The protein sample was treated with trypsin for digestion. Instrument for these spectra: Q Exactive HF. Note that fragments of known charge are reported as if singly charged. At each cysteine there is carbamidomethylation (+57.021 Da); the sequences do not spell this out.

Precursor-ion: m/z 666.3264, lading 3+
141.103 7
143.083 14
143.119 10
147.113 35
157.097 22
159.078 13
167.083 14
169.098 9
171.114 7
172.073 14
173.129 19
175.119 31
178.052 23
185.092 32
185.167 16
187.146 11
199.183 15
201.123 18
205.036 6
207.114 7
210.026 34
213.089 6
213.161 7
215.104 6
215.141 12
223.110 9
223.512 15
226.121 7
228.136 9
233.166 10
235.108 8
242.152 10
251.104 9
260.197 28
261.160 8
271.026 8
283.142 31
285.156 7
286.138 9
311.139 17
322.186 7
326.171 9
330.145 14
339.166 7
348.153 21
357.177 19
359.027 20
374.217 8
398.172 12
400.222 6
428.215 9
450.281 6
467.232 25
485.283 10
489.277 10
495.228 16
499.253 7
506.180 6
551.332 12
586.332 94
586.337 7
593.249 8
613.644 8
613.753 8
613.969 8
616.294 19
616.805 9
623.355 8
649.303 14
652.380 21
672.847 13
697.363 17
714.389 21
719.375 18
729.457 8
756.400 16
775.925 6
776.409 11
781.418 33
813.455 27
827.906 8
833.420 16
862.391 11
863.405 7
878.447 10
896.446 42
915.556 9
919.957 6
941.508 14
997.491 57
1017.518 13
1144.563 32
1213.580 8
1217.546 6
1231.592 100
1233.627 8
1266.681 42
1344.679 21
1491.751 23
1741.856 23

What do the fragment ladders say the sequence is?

Precursor (3+) at m/z 666.3264: neutral mass 1995.957 Da.

y ions in order from the C-terminus, measured from water plus a proton (19.018):
y1 175.119: +156.101 = R
y2 322.186: +147.067 = F
y3 450.281: +128.095 = K
y4 551.332: +101.051 = T
y5 652.380: +101.048 = T
y6 781.418: +129.038 = E
y7 896.446: +115.028 = D
y8 997.491: +101.045 = T
y9 1144.563: +147.072 = F
y10 1231.592: +87.029 = S
y11 1344.679: +113.087 = L/I
y12 1491.751: +147.072 = F
y14 1741.856: +250.105 = perhaps S + Y (order unknown)
Subtracting the last y ion from MH+: 255.11 = an unread stretch

Result: <gap 255.11><gap 250.105>FLSFTDETTKFR, incomplete where a mass is shown. Each L may be isoleucine.

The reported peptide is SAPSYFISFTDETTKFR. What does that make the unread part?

The gap of 255.11 is SAP, calculated 255.122.
The gap of 250.105 is SY, calculated 250.095.
Whole peptide: calculated 1995.958 Da, measured 1995.957.

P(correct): 0.99
What each peak is:
b2: 159.078
y1: 175.119
a3: 228.136
y2: 322.186
int. PSY-18: 330.145
int. PSY: 348.153
int. SYF: 398.172
y3: 450.281
y8(2+): 499.253
y4: 551.332
y10(2+): 616.294
y5: 652.380
y11(2+): 672.847
y6: 781.418
y13(2+): 827.906
y7-18: 878.447
y7: 896.446
y15(2+): 919.957
y8: 997.491
y9: 1144.563
y10-18: 1213.580
y10: 1231.592
y11: 1344.679
y12: 1491.751
y14: 1741.856